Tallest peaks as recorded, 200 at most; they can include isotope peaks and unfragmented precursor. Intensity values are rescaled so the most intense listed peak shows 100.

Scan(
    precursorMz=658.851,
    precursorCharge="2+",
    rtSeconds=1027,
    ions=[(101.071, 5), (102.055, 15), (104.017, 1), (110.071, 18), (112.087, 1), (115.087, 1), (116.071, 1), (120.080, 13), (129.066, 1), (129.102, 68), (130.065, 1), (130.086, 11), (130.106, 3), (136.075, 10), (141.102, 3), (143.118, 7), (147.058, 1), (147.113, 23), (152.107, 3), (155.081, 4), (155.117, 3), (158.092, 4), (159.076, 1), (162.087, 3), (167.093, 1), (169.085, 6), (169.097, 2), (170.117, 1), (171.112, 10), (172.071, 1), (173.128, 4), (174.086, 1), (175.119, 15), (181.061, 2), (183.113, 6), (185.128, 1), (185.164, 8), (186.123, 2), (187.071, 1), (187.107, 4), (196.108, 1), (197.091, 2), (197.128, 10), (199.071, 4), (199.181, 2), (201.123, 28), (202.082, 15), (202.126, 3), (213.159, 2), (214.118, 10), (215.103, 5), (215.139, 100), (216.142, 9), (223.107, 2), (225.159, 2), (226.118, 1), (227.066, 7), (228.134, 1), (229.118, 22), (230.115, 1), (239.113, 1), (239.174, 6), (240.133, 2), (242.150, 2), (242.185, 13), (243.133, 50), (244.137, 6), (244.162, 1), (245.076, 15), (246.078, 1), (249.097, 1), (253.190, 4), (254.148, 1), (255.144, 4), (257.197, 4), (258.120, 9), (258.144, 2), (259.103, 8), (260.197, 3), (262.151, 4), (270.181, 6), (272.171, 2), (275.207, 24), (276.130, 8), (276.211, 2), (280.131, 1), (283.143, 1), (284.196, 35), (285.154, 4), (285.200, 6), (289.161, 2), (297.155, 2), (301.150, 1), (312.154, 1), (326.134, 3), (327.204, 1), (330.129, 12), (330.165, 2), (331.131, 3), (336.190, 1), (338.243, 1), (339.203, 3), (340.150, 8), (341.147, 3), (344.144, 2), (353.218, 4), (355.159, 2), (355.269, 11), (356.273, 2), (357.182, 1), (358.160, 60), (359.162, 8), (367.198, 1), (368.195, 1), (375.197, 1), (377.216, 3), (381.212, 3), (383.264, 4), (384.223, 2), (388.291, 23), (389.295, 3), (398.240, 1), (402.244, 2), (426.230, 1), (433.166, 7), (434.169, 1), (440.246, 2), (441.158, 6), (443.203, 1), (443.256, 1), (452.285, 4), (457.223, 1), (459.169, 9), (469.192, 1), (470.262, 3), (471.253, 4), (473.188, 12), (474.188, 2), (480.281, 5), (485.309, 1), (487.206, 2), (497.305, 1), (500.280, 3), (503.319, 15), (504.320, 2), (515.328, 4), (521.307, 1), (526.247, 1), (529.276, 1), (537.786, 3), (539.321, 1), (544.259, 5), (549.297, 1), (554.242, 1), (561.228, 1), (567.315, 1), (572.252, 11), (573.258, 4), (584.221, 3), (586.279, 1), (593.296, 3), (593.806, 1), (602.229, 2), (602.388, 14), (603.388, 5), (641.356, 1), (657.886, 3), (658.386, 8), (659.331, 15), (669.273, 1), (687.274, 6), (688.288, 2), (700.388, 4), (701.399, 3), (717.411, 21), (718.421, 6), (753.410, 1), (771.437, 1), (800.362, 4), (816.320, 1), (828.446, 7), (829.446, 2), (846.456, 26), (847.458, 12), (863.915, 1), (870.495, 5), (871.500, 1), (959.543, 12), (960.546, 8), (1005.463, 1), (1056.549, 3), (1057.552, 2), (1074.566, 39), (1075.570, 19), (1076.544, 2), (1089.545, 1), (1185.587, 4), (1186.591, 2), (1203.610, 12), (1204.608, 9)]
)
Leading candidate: LEDLEDVDLKK
Conf.: 0.99
Mods: none
Formula: C57H97N13O22
Calculated mass: 1315.6871 Da
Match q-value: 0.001
Protein match: NACHT, LRR and PYD domains-containing protein 3 (Nlrp3, Q8R4B8)
Species: Mus musculus
Measured neutral mass: 1315.687 Da
Stretches of unproven order: none
Peaks accounted for: a2 at 215.139, y1-H2O at 129.102, b3 at 358.160, b2 at 243.133, y9 at 1074.566, internal DL-CO at 201.123, y7 at 846.456, y2 at 275.207, y3 at 388.291, y1 at 147.113, internal DL at 229.118, y6 at 717.411, y9 13C at 1075.570, y4 at 503.319, internal ED at 245.076, imm(E) at 102.055, y5 at 602.388, internal LK at 242.185, internal DLED at 473.188, y8 at 959.543, y7 13C at 847.458, internal DVD at 330.129, y10 at 1203.610, y1-NH3 at 130.086, internal EDVD at 459.169, a2 13C at 216.142, y10 13C at 1204.608, b3 13C at 359.162, b3-H2O at 340.150, y8 13C at 960.546, y7-H2O at 828.446, internal ED-H2O at 227.066, b2 13C at 244.137, y6 13C at 718.421, internal DV at 215.103, y5 13C at 603.388, y6-NH3 at 700.388, internal DV-CO at 187.107, y2-H2O at 257.197, y10-H2O at 1185.587, internal DL-CO 13C at 202.126, y9^2 at 537.786, y9-H2O at 1056.549, internal DVD 13C at 331.131, internal EDV-H2O at 326.134, y1-H2O 13C at 130.106, y3 13C at 389.295, y7-H2O 13C at 829.446, a3 at 330.165, y4 13C at 504.320, y2 13C at 276.211, y10-H2O 13C at 1186.591, y9-H2O 13C at 1057.552, internal DLED 13C at 474.188, internal EDV at 344.144, internal EDLE at 487.206, internal ED 13C at 246.078, y9-NH3^2 at 529.276, y4-H2O at 485.309

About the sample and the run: Protein cleavage by trypsin. Tandem mass spectra were obtained on Q Exactive HF by means of HCD fragmentation.